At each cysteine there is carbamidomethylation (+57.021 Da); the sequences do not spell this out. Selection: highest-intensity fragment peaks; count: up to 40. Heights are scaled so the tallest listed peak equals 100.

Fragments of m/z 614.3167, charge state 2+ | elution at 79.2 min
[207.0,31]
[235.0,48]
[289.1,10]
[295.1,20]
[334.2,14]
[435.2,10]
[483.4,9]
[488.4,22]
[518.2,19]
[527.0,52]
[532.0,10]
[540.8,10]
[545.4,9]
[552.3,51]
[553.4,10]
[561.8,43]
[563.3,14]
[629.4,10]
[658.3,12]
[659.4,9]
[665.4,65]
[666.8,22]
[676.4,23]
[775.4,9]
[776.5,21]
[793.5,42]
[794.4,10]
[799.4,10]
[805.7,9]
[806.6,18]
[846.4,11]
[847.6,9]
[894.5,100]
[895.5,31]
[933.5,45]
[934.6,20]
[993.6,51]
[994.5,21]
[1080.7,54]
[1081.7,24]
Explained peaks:
295.1  y2 +FE
552.3  y4 +KE
665.4  y5 +L
793.5  y6 +Q
894.5  y7 +T
993.6  y8 +V
235.0  b2 +YA
334.2  b3 +V
435.2  b4 +T
563.3  b5 +Q
676.4  b6 +L
933.5  b8 +KE
1080.7  b9 +F
540.8  b9^2
775.4  y6-18
488.4  y8-18^2
545.4  b5-18
658.3  b6-18
207.0  a2
776.5  y6-17 or a7
553.4  y4 iso1
794.4  y6 iso1
895.5  y7 iso1
934.6  b8 iso1
994.5  y8 iso1
1081.7  b9 iso1
Potential peptides:
1) YAVTQLKEFE, almost certain
Modified residues: none; Elemental formula: C57H86N12O18; Calculated monoisotopic mass: 1226.6183 Da; Precursor error: +0.4 ppm; Species: Schizosaccharomyces pombe; Observed mass: 1226.619 Da; Order not shown by the fragments: Y1-A2, K7-E8

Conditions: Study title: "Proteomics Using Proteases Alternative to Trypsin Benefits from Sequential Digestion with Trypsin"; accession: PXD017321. This one is from Schizosaccharomyces pombe OY26. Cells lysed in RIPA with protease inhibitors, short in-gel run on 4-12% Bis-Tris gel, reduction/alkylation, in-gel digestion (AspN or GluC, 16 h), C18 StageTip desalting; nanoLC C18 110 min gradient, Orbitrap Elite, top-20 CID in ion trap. The digest was prepared with Glu-C. The fragmentation method was CID, and the measurements were made on LTQ Orbitrap Elite. MS2 resolution: low (0.5 m/z tolerance).